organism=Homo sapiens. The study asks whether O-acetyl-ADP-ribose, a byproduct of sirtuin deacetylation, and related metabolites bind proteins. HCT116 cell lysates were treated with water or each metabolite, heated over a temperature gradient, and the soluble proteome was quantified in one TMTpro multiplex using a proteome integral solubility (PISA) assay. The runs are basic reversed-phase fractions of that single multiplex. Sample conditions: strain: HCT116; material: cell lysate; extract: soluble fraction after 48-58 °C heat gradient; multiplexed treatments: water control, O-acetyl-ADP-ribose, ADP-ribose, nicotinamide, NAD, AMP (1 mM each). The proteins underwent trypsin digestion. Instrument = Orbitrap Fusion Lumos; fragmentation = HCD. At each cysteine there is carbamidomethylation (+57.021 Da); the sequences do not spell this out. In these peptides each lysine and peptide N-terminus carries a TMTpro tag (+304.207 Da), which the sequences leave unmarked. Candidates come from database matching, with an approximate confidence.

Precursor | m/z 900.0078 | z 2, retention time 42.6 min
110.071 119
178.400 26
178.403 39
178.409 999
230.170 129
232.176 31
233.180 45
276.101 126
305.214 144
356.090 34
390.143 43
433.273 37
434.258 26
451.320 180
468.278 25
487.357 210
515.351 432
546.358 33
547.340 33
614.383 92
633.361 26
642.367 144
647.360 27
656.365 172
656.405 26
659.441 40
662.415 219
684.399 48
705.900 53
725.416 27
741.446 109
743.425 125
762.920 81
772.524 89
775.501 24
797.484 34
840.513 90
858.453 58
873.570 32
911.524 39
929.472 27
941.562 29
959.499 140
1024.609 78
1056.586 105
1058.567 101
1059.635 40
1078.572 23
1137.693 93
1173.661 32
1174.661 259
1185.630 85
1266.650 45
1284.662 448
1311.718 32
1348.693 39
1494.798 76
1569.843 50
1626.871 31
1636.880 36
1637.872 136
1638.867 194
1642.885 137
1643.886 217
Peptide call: PLPEVTDEYK
Estimated confidence: 99%
Modified residues: only the fixed ones
Mass error: +0.0 ppm
Explained intensity: 37%
Bond coverage: 7 of 9
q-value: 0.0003
From protein: Lupus La protein (SSB, P05455)
Interpreted peaks:
451.320: y1
614.383: y2
743.425: y3
858.453: y4
959.499: y5
1058.567: y6
1284.662: y8
515.351: b2
741.446: b4
840.513: b5
941.562: b6
1056.586: b7
1185.630: b8
1348.693: b9
725.416: y3-H2O
1266.650: y8-H2O
487.357: a2
305.214: intact tag